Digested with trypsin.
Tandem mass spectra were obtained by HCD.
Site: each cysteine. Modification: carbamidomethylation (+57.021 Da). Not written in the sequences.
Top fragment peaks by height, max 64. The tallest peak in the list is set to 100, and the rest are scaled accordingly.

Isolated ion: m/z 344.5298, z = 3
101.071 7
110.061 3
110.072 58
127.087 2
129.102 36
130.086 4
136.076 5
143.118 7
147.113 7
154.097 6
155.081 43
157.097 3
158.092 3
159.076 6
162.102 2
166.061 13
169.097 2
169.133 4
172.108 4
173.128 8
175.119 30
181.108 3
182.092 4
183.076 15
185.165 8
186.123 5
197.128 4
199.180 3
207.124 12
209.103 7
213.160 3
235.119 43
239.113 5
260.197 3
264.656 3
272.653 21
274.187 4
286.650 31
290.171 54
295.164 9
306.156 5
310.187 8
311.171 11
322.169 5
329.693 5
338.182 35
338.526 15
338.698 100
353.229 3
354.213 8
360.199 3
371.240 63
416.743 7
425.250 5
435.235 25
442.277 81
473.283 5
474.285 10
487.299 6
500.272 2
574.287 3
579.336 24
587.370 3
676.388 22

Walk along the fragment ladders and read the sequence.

For precursor m/z 344.5298 and charge 3+: neutral mass 1030.568 Da.

Beginning at water plus a proton (19.018), read the y ions from the C-terminus:
y1 175.119: +156.101 = R
y2 274.187: +99.068 = V
y3 371.240: +97.053 = P
y4 442.277: +71.037 = A
y5 579.336: +137.059 = H
y6 676.388: +97.052 = P
The last y ion falls 355.19 short of MH+, which corresponds to residues left unassigned

Together the steps give <355.19>PHAPVR, with each open stretch written as its mass.

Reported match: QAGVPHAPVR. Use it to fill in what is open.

The gap of 355.19 is QAGV, calculated 355.186.
Calculated mass 1030.567 Da; observed 1030.568 Da.

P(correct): 99%
Fragment annotation: 338.698 -> y6(2+), 442.277 -> y4, 371.240 -> y3, 110.072 -> H immonium, 290.171 -> y5(2+), 235.119 -> int PH, 129.102 -> int GV-CO, 338.182 -> b4-H2O, 286.650 -> b6-H2O(2+), 175.119 -> y1, 435.235 -> b5-H2O, 579.336 -> y5, 676.388 -> y6, 183.076 -> b2-NH3, 338.526 -> precursor-H2O(3+), 207.124 -> int PH-CO, 354.213 -> y3-NH3, 416.743 -> y8(2+), 101.071 -> a1, 209.103 -> int HA, 186.123 -> y3(2+), 322.169 -> b7-H2O(2+), 425.250 -> y4-NH3, 239.113 -> b3-H2O, 306.156 -> int PHA, 169.133 -> int VP-CO, 172.108 -> a2, 197.128 -> int VP, 182.092 -> b2-H2O, 274.187 -> y2, 158.092 -> y1-NH3, 157.097 -> int GV, 181.108 -> int HA-CO, 353.229 -> y3-H2O, 169.097 -> int AP